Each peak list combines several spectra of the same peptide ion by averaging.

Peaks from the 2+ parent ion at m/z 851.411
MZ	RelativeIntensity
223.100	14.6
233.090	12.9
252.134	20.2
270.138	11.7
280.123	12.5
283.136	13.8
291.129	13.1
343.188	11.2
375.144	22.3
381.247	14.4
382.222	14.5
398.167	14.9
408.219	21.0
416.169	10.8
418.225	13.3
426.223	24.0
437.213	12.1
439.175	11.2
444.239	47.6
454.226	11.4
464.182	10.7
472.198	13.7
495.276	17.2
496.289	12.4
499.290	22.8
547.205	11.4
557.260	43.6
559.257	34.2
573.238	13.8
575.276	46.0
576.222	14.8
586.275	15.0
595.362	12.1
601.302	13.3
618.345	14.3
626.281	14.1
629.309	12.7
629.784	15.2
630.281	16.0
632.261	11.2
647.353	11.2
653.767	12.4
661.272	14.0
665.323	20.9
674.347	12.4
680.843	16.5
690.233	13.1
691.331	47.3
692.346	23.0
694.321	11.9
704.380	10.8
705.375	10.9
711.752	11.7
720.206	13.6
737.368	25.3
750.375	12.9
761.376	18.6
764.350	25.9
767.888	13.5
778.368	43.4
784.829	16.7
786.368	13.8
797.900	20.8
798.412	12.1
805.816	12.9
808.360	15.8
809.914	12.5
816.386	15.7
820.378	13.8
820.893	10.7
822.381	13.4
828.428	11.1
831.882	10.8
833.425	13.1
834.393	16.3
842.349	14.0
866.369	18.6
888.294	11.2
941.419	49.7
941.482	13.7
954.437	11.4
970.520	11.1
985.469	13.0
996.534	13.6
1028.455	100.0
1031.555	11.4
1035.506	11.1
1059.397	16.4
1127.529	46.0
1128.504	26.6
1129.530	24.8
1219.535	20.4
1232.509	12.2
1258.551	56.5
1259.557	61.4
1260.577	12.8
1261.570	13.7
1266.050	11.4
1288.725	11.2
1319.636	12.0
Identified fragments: 418.23: y4 | 691.33: y6 | 778.37: y7 | 941.42: y8 | 1028.46: y9 | 1127.53: y10 | 1258.55: y11 | 629.78: y11++ | 444.24: b5 | 575.28: b6 | 674.35: b7 | 761.38: b8 | 764.35: y14-H2O++ | 426.22: b5-H2O | 557.26: b6-H2O | 630.28: y11++ M+1 | 692.35: y6 M+1 | 1259.56: y11 M+1 | 1260.58: y11 M+2 | 1261.57: y11 M+3
Proposed sequence: GVSTVMVSYSSWN(deam)GVK
P(correct): 0.90
Runners-up: n/a
PTMs: deamidation on N13 | Chemical formula: C75H116N18O25S | Calculated monoisotopic mass: 1700.8080 Da | Intensity explained: 38% | Bonds covered: 7 of 15 | Stretches of unproven order: G1-V5, S11-W12, N13-K16

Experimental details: Taxon: Zea mays. Fragmented using CID.